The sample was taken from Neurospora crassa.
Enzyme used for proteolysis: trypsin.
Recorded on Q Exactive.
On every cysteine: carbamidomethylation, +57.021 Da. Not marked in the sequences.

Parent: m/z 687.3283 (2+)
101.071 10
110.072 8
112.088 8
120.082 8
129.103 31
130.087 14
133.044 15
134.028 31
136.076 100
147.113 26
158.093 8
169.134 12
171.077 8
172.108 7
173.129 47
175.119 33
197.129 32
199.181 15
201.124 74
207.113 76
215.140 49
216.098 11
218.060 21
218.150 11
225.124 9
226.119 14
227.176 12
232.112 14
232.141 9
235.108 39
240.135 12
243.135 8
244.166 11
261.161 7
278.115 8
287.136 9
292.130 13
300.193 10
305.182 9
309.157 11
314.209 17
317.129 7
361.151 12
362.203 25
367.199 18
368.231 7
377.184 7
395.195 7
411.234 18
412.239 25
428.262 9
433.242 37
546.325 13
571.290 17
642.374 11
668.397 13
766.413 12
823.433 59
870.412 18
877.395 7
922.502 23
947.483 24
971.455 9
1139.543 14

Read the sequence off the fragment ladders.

The 2+ precursor ion, m/z 687.3283, has neutral mass 1372.642 Da.

Take water plus a proton (19.018) as the start and read the y series from the C-terminus:
y1 147.113: +128.095 = K
y2 218.150: +71.037 = A
y3 305.182: +87.032 = S
y4 362.203: +57.021 = G
y5 433.242: +71.039 = A
y6 546.325: +113.083 = L/I
y8 766.413: +220.088 = a gap (could be G + Y, in either order)
y9 823.433: +57.020 = G
y10 922.502: +99.069 = V
y12 1139.543: +217.041 = a gap (could be C(+57.02) + G, in either order)
Between the last y ion and the whole peptide (MH+): 234.11 = a gap (could be A + Y, or F + S, or H + P, in either order)

The b series goes from the N-terminus, and its starting value is a proton (1.007):
b2 235.108: +234.101 = a gap (could be A + Y, or F + S, or H + P, in either order)
b3 292.130: +57.022 = G

Across the two ladders, b 292.130 to the complement of y 922.502: 160.02 = C(+57.02)

So far the sequence reads [gap 234.101]GCVG[gap 220.088]LAGSAK, with masses in place of the unread parts. I and L are not distinguished.

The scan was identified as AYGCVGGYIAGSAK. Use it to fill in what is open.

AY accounts for the 234.101 gap (calc. 234.100).
GY accounts for the 220.088 gap (calc. 220.085).
Peptide mass: 1372.645 Da (calculated).

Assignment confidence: almost certain, 99%
Annotated peaks:
- 129.10: y1-H2O
- 130.09: y1-NH3
- 133.04: imm(C(cam))
- 136.08: imm(Y)
- 147.11: y1
- 201.12: y2-NH3
- 207.11: a2
- 216.10: AGS internal
- 218.06: GC internal
- 218.15: y2
- 235.11: b2
- 278.12: GGY internal
- 287.14: AGSA internal
- 292.13: b3
- 305.18: y3
- 317.13: GCV internal
- 362.20: y4
- 377.18: VGGY internal
- 433.24: y5
- 546.33: y6
- 766.41: y8
- 823.43: y9
- 922.50: y10
- 1139.54: y12